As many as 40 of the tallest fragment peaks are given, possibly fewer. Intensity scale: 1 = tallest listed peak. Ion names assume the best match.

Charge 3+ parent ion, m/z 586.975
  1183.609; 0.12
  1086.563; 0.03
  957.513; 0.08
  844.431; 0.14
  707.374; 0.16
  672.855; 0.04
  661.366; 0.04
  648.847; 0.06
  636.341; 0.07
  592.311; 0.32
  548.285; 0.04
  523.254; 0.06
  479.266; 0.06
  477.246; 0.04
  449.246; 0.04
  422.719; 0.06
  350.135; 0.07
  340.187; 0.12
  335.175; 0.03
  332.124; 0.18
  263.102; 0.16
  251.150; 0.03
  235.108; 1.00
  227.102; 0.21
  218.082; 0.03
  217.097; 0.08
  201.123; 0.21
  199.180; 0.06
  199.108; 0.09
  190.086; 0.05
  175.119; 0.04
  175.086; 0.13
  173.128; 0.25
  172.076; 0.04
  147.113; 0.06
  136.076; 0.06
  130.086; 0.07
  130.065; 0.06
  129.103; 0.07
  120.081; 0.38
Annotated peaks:
- 147.113: y(1) +K
- 335.175: y(3) +GM
- 523.254: y(5) +ST
- 636.341: y(6) +L
- 707.374: y(7) +A
- 844.431: y(8) +H
- 422.719: y(8)^2
- 957.513: y(9) +L
- 479.266: y(9)^2
- 1086.563: y(10) +E
- 1183.609: y(11) +P
- 592.311: y(11)^2
- 648.847: y(12)^2 +L
- 263.102: b(2) +DF
- 350.135: b(3) +S
- 129.103: y(1)-H2O
- 130.086: y(1)-NH3
- 332.124: b(3)-H2O
- 235.108: a(2)
- 173.128: int. SL-CO
- 199.108: int. PE-CO
- 201.123: int. SL
- 227.102: int. PE
- 251.150: int. LH
- 340.187: int. LPE
- 477.246: int. PELH
- 548.285: int. PELHA
- 661.366: int. PELHAL
- 120.081: immonium F
Candidate: DFSLLPELHALSTGMK (prob. 0.99)
Modified residues: none
Formula: C79H127N19O24S
Monoisotopic mass: 1757.9022 Da
Matched intensity: 87%
Cleavages seen: 12 of 15
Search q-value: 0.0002
Source protein: Peroxisomal acyl-coenzyme A oxidase 2 (Acox2, Q9QXD1)
Species: Mus musculus

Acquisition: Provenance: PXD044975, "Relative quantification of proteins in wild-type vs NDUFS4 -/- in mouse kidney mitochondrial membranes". Taxonomy: Mus musculus. Sample details: material: kidney mitochondrial membranes; genotype: wild type; health: healthy; time: age 4-5 weeks. Enzyme used for proteolysis: trypsin. Acquisition details: instrument Q Exactive HF, fragmentation HCD.